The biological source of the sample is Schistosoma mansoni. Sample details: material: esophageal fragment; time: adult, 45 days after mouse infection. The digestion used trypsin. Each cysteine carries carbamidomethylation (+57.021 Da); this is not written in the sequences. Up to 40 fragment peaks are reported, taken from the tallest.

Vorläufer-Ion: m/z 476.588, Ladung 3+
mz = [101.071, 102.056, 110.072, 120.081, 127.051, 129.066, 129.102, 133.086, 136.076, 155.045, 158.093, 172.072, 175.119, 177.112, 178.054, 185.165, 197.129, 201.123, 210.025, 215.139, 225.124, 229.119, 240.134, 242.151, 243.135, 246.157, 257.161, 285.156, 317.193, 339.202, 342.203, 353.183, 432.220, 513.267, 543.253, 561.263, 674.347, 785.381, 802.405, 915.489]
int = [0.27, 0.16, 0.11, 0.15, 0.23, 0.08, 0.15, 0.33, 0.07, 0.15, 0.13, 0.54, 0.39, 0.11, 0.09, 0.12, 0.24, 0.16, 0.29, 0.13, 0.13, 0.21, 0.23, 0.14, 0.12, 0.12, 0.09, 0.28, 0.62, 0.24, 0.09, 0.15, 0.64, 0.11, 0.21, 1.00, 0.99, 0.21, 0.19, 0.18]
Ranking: {"GNIVELQLEDAAR": "99%"}
Elemental formula: C60H102N18O22; Theoretical neutral mass: 1426.7416 Da; Matched intensity: 74%; Bonds covered: 10 of 12; Measured neutral mass: 1426.742 Da
Fragment matches: imm Q = 101.071; imm E = 102.056; b2-NH3 = 155.045; y1-NH3 = 158.093; b2 = 172.072; y1 = 175.119; int(VE-CO) = 201.123; int(EL-CO) = 215.139; int(EL-H2O) = 225.124; int(VE) = 229.119; int(LQ) = 242.151; int(EL) = 243.135; y2 = 246.157; a3 = 257.161; b3 = 285.156; y3 = 317.193; int(IVE) = 342.203; y4 = 432.220; b5 = 513.267; y5-H2O = 543.253; y5 = 561.263; y6 = 674.347; y7-NH3 = 785.381; y7 = 802.405; y8 = 915.489